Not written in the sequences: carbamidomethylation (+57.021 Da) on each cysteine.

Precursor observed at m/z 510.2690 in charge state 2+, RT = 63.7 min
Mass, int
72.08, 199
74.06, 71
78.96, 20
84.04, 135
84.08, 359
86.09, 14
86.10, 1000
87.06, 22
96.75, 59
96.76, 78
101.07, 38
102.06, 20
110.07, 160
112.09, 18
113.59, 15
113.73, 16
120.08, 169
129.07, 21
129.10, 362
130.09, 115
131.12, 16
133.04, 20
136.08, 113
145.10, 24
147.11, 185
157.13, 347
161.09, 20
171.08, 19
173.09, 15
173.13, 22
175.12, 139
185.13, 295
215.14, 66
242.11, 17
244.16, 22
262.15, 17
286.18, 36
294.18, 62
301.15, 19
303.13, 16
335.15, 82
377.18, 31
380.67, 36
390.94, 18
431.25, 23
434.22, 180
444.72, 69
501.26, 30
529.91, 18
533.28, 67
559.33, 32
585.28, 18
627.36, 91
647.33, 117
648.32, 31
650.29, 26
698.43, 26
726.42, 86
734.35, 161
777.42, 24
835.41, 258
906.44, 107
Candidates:
* IATSNVVCR, 99%
Modified residues: only the fixed ones
Formula: C41H74N14O14S
Calculated monoisotopic mass: 1018.5230 Da
Precursor mass error: +0.5 ppm
Intensity explained: 56%
Backbone bonds with an ion: 8 of 8
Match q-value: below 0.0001
Protein: Sortilin-related receptor (TRIADDRAFT_62104, B3SCU9)
Neutral mass: 1018.523 Da
Fragment ions: [(72.08, "imm(V)"), (74.06, "imm(T)"), (86.10, "imm(L/I)"), (87.06, "imm(N)"), (112.09, "imm(R-NH3)"), (133.04, "imm(C(cam))"), (145.10, "int. AT-CO"), (157.13, "a2"), (173.09, "int. AT"), (175.12, "y1"), (185.13, "b2"), (286.18, "b3"), (301.15, "int. SNV"), (303.13, "int. TSN"), (335.15, "y2"), (434.22, "y3"), (444.72, "y8-H2O++"), (501.26, "parent-H2O++"), (533.28, "y4"), (647.33, "y5"), (734.35, "y6"), (835.41, "y7"), (906.44, "y8")]

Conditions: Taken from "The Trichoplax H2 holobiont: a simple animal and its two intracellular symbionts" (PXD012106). Origin (species): Trichoplax sp. H2. Conditions of this sample: material: whole animals. Protein digestion was performed with trypsin. Fragment spectra were generated by HCD and measured on Q Exactive.